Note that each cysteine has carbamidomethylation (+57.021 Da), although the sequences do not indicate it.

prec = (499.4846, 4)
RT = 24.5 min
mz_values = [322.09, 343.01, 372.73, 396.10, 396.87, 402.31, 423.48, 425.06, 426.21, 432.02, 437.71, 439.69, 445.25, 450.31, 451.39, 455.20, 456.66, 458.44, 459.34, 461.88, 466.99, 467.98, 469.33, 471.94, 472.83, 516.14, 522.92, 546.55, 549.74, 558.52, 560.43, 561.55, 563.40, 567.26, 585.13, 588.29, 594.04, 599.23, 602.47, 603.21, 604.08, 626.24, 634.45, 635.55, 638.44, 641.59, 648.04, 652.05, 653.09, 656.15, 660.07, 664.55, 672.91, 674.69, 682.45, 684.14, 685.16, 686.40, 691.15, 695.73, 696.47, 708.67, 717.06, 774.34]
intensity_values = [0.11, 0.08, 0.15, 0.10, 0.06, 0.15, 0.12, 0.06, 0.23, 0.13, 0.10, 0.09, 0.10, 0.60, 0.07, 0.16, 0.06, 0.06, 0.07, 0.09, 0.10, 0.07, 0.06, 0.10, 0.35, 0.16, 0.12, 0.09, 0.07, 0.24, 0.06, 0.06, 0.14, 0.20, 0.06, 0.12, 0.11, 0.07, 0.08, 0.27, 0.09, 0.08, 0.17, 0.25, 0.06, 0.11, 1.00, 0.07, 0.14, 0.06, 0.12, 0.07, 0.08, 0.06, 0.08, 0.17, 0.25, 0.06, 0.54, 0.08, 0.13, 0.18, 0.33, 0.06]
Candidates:
  SEKSQGGGDDTAANNIQFR (very high, 99%)
PTMs: none; Share of listed intensity explained: 18%; Backbone bonds with an ion: 6 of 18; Observed mass: 1993.909 Da; Order not shown by the fragments: S1-Q5, G6-A12, A13-N14, F18-R19
Annotation: y2 at 322.09; y3 at 450.31; y4 at 563.40; b5 at 560.43; b12^2+ at 567.26; b14^2+ at 660.07; b15^2+ at 717.06; y3 isotope at 451.39

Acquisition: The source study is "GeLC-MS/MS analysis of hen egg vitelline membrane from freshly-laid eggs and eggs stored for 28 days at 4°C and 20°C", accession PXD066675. Origin (species): Gallus gallus. The study asks how the proteome of the hen egg vitelline membrane changes during 28 days of egg storage at 4 °C and at 20 °C. Membranes from freshly laid eggs and from stored eggs were pooled (six pools of four eggs per condition) and analysed by label-free GeLC-MS/MS in technical triplicate. The sample: strain: Lohmann Tradition laying hens; material: egg vitelline membrane; time: 0 days (freshly laid); treatment: none (freshly laid). Digestion: trypsin. The measurements were made on LTQ Orbitrap Velos. Expect fragment mass errors of up to 0.5 m/z.